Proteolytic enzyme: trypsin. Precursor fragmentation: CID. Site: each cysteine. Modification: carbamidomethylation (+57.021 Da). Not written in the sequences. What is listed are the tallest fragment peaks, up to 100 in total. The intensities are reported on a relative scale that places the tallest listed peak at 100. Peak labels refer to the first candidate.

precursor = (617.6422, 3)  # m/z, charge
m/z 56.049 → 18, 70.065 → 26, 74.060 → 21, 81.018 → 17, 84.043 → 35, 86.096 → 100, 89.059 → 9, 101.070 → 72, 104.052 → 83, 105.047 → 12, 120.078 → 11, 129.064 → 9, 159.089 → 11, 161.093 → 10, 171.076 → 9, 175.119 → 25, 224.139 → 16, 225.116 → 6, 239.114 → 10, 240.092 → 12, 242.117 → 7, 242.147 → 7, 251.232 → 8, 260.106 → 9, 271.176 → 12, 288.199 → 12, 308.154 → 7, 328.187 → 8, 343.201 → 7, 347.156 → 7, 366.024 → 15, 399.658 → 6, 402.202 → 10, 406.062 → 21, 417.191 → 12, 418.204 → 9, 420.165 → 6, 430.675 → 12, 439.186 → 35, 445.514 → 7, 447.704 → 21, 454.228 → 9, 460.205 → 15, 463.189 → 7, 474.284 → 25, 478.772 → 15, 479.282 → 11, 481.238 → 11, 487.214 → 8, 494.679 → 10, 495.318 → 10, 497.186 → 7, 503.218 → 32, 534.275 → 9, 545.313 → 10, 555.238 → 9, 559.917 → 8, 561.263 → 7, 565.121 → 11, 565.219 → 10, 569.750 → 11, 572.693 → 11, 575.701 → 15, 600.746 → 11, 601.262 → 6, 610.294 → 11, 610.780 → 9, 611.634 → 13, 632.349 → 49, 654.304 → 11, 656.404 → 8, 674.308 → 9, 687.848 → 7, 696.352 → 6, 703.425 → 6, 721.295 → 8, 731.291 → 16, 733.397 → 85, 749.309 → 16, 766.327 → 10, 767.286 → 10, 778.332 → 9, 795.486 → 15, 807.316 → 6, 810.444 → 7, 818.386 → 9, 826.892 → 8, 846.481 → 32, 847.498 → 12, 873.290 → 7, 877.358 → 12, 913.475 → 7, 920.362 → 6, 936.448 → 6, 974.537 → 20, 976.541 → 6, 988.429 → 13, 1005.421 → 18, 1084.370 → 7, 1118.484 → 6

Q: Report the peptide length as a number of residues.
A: Peptide length = 17 residues.

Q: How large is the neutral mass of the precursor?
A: Computed: 1849.905 Da. Method: (m/z − 1.00728) × 3.

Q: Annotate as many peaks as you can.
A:
y1 +R 175.12
y2 +L 288.20
y3 +W 474.28
y4 +A 545.31
y5 +S 632.35
y6 +T 733.40
y7 +L 846.48
y8 +Q 974.54
y12^2 696.35
y15^2 +SSS 826.89
b5 460.21
b8 +TGM 749.31
b9 +Q 877.36
b10 +Q 1005.42
y2-NH3 271.18
y8-H2O^2 478.77
y12-NH3^2 687.85
y15-NH3^2 818.39
b8-H2O 731.29
a1 74.06
parent-H2O^3 611.63
internal QL 242.15
internal MQ 260.11
imm P 70.07
imm Q-NH3 84.04
imm L/I 86.10
imm Q 101.07
imm M 104.05
imm W 159.09

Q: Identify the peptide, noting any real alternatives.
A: TPSSSTGMQQLTSAWLR
Confidence: 0.99
Other contenders: none found

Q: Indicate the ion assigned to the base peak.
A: At m/z 86.096: imm L/I, corresponding to the immonium ion of leucine or isoleucine.

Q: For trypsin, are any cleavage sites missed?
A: It has none.

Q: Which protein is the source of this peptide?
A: Enoyl-CoA hydratase (maoC, I3R9Z0), residues 12 to 28.

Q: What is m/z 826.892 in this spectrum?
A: The peak at m/z 826.892 is assigned to y15^2, which represents the last 15 residues (SSSTGMQQLTSAWLR), charge 2+.